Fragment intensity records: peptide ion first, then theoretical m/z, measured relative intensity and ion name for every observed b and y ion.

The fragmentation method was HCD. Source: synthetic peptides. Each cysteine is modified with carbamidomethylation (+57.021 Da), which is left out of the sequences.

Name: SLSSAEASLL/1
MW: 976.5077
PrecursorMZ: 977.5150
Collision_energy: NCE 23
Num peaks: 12
201.123 4 b2
288.155 4 b3
403.255 4 y4
446.225 6 b5
532.298 22 y5
575.267 52 b6
603.335 8 y6
646.304 100 b7
690.367 8 y7
733.336 94 b8
777.399 12 y8
846.420 84 b9

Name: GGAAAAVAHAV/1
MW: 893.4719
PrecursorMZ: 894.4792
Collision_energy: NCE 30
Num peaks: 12
186.087 5 b3
257.124 9 b4
326.182 100 y3
328.162 26 b5
397.219 67 y4
399.199 62 b6
496.288 25 y5
498.267 47 b7
567.325 15 y6
569.304 49 b8
706.363 94 b9
777.400 82 b10

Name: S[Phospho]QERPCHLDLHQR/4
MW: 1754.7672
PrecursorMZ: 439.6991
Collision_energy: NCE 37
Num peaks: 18
175.119 47 y1
220.622 93 y3^2+
277.164 56 y4^2+
303.178 100 y2
306.835 2 y7^3+
334.677 8 y5^2+
391.219 10 y6^2+
392.529 4 y9^3+
440.236 96 y3
444.563 6 y10^3+
459.749 14 y7^2+
487.577 7 y11^3+
539.764 6 y8^2+
553.320 55 y4
588.291 6 y9^2+
668.347 72 y5
781.432 29 y6
918.490 4 y7

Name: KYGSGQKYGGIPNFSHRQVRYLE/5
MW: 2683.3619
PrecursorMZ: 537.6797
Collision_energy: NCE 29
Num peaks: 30
148.060 25 y1
261.145 5 y2
292.166 5 b2
349.187 2 b3
396.548 2 y9^3+
436.219 3 b4
445.570 4 y10^3+
456.732 2 b8^2+
482.272 2 y7^2+
485.243 3 b9^2+
493.241 2 b5
513.754 26 b10^2+
515.936 100 y12^3+
550.802 15 y8^2+
570.296 38 b11^2+
580.309 1 y4
594.318 33 y9^2+
618.822 1 b12^2+
621.299 10 b6
667.852 42 y10^2+
669.338 3 b18^3+
675.844 17 b13^2+
688.697 2 y17^3+
724.873 42 y11^2+
749.394 7 b7
750.391 2 y19^3+
773.400 66 y12^2+
798.409 2 y21^3+
858.452 3 y14^2+
886.963 3 y15^2+

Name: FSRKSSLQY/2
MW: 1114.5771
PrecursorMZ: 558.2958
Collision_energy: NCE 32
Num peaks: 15
182.081 49 y1
235.108 10 b2
310.140 25 y2
347.188 5 b6^2+
391.209 16 b3
403.730 38 b7^2+
467.759 64 b8^2+
484.762 5 y8^2+
519.304 16 b4
606.336 17 b5
693.368 38 b6
725.383 3 y6
806.452 100 b7
881.484 5 y7
934.510 32 b8

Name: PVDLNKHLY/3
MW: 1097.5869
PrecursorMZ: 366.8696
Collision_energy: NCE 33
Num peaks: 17
182.081 76 y1
197.128 33 b2
295.165 15 y2
312.155 100 b3
337.685 2 y5^2+
394.227 15 y6^2+
402.722 4 b7^2+
425.239 10 b4
432.224 38 y3
451.740 9 y7^2+
501.274 2 y8^2+
539.282 4 b5
560.319 13 y4
667.377 5 b6
674.362 11 y5
787.446 7 y6
902.473 6 y7

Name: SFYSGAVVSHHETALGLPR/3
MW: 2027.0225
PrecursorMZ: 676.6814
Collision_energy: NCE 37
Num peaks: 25
175.119 11 y1
235.108 64 b2
272.172 25 y2
385.256 4 y3
398.171 6 b3
442.277 22 y4
497.277 31 y9^2+
555.361 14 y5
565.807 28 y10^2+
609.323 29 y11^2+
626.398 15 y6
658.857 29 y12^2+
708.391 19 y13^2+
727.446 43 y7
743.910 10 y14^2+
772.421 32 y15^2+
815.937 53 y16^2+
822.394 1 b16^2+
856.489 64 y8
897.468 29 y17^2+
993.548 100 y9
1130.607 31 y10
1217.639 56 y11
1316.707 22 y12
1415.775 4 y13